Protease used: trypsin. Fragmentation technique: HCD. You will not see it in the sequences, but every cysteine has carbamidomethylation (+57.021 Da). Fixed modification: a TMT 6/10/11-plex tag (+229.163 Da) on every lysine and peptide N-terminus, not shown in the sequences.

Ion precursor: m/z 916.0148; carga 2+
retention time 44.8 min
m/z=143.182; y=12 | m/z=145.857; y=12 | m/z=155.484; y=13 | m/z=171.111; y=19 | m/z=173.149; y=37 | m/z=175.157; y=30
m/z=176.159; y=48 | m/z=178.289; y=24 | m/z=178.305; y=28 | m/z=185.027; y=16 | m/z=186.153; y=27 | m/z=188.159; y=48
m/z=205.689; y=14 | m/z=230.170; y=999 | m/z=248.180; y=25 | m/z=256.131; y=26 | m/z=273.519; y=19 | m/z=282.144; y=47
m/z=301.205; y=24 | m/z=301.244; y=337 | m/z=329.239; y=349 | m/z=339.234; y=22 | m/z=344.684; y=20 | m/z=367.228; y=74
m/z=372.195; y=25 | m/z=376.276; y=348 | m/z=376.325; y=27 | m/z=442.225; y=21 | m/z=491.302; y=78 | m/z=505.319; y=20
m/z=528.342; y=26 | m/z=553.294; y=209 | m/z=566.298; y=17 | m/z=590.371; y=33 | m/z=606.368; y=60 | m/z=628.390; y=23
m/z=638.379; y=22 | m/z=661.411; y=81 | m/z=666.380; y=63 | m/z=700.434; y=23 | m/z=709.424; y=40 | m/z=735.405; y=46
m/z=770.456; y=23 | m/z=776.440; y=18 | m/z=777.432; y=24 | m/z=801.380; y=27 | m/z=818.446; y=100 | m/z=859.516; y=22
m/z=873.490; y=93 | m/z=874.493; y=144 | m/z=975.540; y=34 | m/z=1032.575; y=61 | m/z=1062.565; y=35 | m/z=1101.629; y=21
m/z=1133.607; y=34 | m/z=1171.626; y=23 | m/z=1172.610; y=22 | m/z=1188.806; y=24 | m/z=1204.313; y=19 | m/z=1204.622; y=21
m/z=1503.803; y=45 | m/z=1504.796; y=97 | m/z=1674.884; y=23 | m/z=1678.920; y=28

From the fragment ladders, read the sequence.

The neutral mass of the precursor (m/z 916.0148, 2+) is 1830.015 Da.

y ladder (C-terminus first), start = water + proton (19.018):
y1 376.276: +357.258 = K(+229.16)
y2 491.302: +115.026 = D
y3 590.371: +99.069 = V
y4 661.411: +71.040 = A
y5 776.440: +115.029 = D
y6 873.490: +97.050 = P
How far from the last y ion to MH+? 957.53 = a gap (residues unknown)

Take a proton (1.007) as the start and read the b series from the N-terminus:
b1 329.239: +328.232 = V with the terminal +229.16
b? 628.390: +299.151 = perhaps L/I + W (order unknown)
b? 770.456: +142.066 = perhaps A + A

The complement of y 873.490 lies 188.08 from b 770.456: perhaps S + T (order unknown)

Result: V[gap 299.151][gap 142.066][gap 188.08]PDAVDK, incomplete where a mass is shown.

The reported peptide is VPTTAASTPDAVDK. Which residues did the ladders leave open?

PTT weighs 299.148, for the gap of 299.151.
AA weighs 142.074, for the gap of 142.066.
ST weighs 188.080, for the gap of 188.08.
Peptide mass: 1830.014 Da (calculated).

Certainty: confident, 99%
Identified fragments:
m/z 230.170: intact tag
m/z 301.244: a1
m/z 329.239: b1
m/z 376.276: y1
m/z 491.302: y2
m/z 590.371: y3
m/z 628.390: b4
m/z 661.411: y4
m/z 770.456: b6
m/z 776.440: y5
m/z 873.490: y6